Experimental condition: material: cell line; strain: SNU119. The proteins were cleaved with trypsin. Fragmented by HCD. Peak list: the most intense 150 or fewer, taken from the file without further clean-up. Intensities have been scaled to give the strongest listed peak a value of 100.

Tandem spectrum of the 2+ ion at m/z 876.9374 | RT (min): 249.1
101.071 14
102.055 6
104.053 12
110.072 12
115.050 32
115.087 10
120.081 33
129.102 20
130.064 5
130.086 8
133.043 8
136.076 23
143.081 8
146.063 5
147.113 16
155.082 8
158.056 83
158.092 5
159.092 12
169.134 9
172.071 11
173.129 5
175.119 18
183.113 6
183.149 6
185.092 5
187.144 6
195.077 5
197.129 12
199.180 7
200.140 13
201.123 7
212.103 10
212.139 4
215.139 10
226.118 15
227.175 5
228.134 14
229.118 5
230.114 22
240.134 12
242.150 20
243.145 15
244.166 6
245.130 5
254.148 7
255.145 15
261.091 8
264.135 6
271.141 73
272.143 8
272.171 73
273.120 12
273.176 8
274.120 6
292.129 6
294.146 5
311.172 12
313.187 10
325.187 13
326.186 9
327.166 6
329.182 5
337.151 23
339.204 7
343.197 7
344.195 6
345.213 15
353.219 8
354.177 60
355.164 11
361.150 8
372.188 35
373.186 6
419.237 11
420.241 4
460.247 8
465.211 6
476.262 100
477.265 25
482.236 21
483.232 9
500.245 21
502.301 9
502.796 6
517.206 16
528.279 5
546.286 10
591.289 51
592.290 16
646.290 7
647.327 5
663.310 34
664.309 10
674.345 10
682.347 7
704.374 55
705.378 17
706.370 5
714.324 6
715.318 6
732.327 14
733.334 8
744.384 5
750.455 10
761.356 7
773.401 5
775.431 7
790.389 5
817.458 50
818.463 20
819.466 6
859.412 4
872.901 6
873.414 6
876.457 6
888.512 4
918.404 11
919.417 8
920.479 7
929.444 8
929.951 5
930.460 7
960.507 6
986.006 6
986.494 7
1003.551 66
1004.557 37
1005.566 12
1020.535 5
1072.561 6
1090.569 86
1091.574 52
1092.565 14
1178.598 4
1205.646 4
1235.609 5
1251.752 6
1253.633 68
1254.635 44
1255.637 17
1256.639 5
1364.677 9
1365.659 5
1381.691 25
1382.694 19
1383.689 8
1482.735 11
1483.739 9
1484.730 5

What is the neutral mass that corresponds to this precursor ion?
1751.860 Da, the result of (m/z minus 1.00728) times 2.

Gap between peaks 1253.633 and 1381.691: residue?
The step is 128.058; glutamine (Q) has residue mass 128.059 and matches it.

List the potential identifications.
[Carbamyl]-NLTQYSWLLDGFPR - 0.99

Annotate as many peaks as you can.
y4 at 476.262, y9 at 1090.569, b1 at 158.056, y2 at 272.171, b2 at 271.141, y10 at 1253.633, b3-18 at 354.177, y6 at 704.374, y9 13C at 1091.574, y5 at 591.289, y7 at 817.458, y10 13C at 1254.635, b3 at 372.188, b5 at 663.310, immonium F at 120.081, y4 13C at 477.265, y11 at 1381.691, immonium Y at 136.076, TQ internal at 230.114, b4-18 at 482.236, b4 at 500.245, y7 13C at 818.463, y11 13C at 1382.694, y1 at 175.119, y6 13C at 705.378, y10 13C2 at 1255.637, y5 13C at 592.290, a2 at 243.145, y2-17 at 255.145, immonium Q at 101.071, b6-18 at 732.327, LTQ-18 internal at 325.187, immonium W at 159.092, LT-18 internal at 197.129, b3-17 at 355.164, b7-18 at 918.404, y12 at 1482.735, y3 at 419.237, b5 13C at 664.309, TQ-18 internal at 212.103, LT internal at 215.139, y12 13C at 1483.739, y11 13C2 at 1383.689, b6-18 13C at 733.334, y2 13C at 273.176, b2 13C at 272.143, LL-28 internal at 199.180, b5-17 at 646.290, LD-28 internal at 201.123, LTQ internal at 343.197, y11-18^2+ at 682.347, a3 at 344.195, y9-18 at 1072.561, y7 13C2 at 819.466, LT-28 internal at 187.144, QY internal at 292.129, SW internal at 274.120, QY-28 internal at 264.135, y12 13C2 at 1484.730, WLLD internal at 528.279, y1-17 at 158.092, a1 at 130.064, LL internal at 227.175, FP internal at 245.130, LD internal at 229.118, y10 13C3 at 1256.639, y3 13C at 420.241